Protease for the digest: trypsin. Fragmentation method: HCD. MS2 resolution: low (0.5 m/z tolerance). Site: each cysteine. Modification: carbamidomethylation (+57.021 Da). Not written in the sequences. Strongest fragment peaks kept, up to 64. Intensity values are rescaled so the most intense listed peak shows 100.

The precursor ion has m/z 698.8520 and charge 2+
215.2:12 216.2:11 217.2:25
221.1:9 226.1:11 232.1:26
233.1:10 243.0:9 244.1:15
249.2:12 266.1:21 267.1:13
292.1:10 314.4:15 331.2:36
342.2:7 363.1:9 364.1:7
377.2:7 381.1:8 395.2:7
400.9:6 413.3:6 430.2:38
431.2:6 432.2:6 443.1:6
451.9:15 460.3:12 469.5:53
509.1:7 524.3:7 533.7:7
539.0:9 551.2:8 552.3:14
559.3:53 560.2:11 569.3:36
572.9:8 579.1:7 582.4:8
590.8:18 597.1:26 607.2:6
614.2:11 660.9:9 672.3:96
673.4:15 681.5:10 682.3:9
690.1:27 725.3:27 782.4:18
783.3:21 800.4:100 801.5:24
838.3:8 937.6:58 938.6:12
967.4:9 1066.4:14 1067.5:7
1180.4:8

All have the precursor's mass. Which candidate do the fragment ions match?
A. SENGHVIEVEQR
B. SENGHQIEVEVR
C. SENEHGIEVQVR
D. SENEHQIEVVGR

(D)
Per candidate, the matched b and y ions number 7 for A, 6 for B, 12 for C and 20 for D.

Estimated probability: 90%
Interpreted peaks:
217.2,b2
232.1,y2
331.2,y3
400.9,y7++
413.3,y4-NH3
430.2,y4
431.2,y4 13C
432.2,a4
443.1,b4-NH3
460.3,b4
469.5,y8++
559.3,y5
560.2,y5 13C
569.3,a5
579.1,b5-H2O
590.8,y10++
597.1,b5
672.3,y6
673.4,y6 13C
690.1,precursor-H2O++
725.3,b6
782.4,y7-H2O
800.4,y7
801.5,y7 13C
838.3,b7
937.6,y8
938.6,y8 13C
967.4,b8
1066.4,b9 or y9
1180.4,y10